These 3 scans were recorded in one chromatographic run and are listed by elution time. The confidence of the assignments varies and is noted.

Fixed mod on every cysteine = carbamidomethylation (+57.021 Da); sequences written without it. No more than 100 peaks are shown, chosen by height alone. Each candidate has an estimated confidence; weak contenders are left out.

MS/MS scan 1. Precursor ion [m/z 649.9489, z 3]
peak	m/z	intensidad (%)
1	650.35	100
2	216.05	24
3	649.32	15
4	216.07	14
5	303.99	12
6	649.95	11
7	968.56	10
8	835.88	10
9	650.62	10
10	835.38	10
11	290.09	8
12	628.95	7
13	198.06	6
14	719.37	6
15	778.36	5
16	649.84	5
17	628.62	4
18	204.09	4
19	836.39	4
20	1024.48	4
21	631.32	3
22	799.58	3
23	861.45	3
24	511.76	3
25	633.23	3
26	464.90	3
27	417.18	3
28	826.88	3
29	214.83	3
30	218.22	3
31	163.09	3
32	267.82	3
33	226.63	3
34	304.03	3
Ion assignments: 861.45 = y7, 778.36 = y13^2, 835.38 = y14^2 +N, 826.88 = y14-17^2, 628.62 = precursor-64^3, 649.95 = precursor^3, 835.88 = y14^2 M+1
Assignment: MM(ox)NGSHYSYSENRVEK
Probability correct: 0.30
Not ruled out: M(ox)MNGSHYSYSENRVEK - 0.30

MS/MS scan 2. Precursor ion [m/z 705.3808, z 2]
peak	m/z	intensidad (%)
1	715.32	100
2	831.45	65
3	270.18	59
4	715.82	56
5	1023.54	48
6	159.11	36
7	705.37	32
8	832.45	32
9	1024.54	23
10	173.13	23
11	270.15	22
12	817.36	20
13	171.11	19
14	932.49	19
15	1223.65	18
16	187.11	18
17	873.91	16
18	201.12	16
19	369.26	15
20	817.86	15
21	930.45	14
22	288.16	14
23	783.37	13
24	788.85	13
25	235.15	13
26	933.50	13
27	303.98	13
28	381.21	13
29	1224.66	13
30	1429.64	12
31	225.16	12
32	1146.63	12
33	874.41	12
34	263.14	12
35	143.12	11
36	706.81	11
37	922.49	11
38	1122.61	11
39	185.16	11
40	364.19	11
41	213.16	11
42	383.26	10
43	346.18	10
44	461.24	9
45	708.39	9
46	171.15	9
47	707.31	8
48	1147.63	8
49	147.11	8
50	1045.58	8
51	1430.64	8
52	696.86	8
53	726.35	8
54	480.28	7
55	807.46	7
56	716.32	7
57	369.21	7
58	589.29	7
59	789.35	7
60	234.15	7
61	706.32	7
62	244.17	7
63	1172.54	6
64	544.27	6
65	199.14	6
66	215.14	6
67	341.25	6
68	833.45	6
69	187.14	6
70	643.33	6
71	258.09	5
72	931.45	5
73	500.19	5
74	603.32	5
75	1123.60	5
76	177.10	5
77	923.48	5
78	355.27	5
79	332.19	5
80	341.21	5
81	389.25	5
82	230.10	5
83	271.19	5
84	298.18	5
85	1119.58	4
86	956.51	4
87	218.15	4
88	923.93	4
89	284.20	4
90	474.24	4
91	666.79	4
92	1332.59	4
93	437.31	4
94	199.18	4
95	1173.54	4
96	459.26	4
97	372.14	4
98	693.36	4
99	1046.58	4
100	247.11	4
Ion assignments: 147.11 = y1 +K, 234.15 = y2 +S, 381.21 = y3 +F, 480.28 = y4 +V, 708.39 = y6 +DI, 807.46 = y7 +V, 922.49 = y8 +D, 1023.54 = y9 +T, 1122.61 = y10 +V, 1223.65 = y11 +T, 187.11 = b2 +SV, 288.16 = b3 +T, 364.19 = y3-17, 603.32 = y11-18^2, 270.15 = b3-18, 369.21 = b4-18, 159.11 = a2, 696.86 = precursor-17^2, 1024.54 = y9 M+1, 1224.66 = y11 M+1
Assignment: SVTVTDVDIVFSK
Probability correct: 0.99
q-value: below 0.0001
Protein match: Tubulin polymerization-promoting protein (TPPP, Q27957)
Taxon: Bos taurus

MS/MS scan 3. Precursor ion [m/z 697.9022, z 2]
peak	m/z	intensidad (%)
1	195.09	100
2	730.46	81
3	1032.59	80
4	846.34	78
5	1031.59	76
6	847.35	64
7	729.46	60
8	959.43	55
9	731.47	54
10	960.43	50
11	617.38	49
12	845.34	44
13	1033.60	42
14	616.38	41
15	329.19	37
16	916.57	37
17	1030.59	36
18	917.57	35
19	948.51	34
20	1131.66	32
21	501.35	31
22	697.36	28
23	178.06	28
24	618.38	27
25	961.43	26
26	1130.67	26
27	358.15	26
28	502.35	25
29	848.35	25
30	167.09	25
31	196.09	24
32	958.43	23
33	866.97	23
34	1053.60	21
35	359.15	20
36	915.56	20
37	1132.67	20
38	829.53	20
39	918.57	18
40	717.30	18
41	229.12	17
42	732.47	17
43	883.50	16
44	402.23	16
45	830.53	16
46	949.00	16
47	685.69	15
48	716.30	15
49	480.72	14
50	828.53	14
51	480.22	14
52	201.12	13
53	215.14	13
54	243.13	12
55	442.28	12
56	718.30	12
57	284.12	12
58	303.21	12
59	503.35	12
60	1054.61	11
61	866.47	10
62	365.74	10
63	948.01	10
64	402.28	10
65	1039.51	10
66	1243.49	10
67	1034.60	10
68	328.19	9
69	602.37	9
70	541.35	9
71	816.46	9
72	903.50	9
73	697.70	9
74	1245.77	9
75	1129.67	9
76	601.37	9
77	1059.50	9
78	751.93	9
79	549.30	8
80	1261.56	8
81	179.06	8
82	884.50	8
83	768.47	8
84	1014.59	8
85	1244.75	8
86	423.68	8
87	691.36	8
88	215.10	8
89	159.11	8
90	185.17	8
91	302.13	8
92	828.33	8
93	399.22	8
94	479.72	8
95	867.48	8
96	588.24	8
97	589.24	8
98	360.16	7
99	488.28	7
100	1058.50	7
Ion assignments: 329.19 = y3 +PGR, 442.28 = y4 +I, 541.35 = y5 +V, 768.47 = y7 +NL, 883.50 = y8 +D, 1053.60 = y10 +GI, 229.12 = b2 +DL, 399.22 = b4 +IG, 866.47 = y8-17, 201.12 = a2, 867.48 = y8-17 M+1, 884.50 = y8 M+1, 1054.61 = y10 M+1
Assignment: DLIGIDNLVIPGR
Probability correct: 0.90
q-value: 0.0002
Protein match: FERM, ARHGEF and pleckstrin domain-containing protein 1 (FARP1, A0ABI0P3S2)
Taxon: Bos taurus
Probable co-eluting peptide: GHYTEGAELVDSVLDVVRK, charge 3, m/z 696.36; its peaks: 195.09 = b2, 303.21 = y2, 358.15 = b3, 402.28 = y3, 501.35 = y4, 588.24 = b5, 616.38 = y5, 716.30 = b7, 729.46 = y6, 828.53 = y7, 845.34 = b8, 915.56 = y8, 958.43 = b9, 1030.59 = y9

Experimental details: This one is from Bos taurus. The study asks how a high versus moderate plane of nutrition from 2 to 12 weeks of age affects the proteome of the hypothalamic arcuate nucleus in dairy bull calves, in the context of earlier reproductive development. Arcuate nucleus tissue was collected at 12 weeks of age from calves in both diet groups and analysed by label-free proteomics, alongside miRNA and mRNA sequencing. Enzymatic digestion was performed using trypsin. Tandem mass spectra were obtained on Q Exactive HF by means of HCD fragmentation.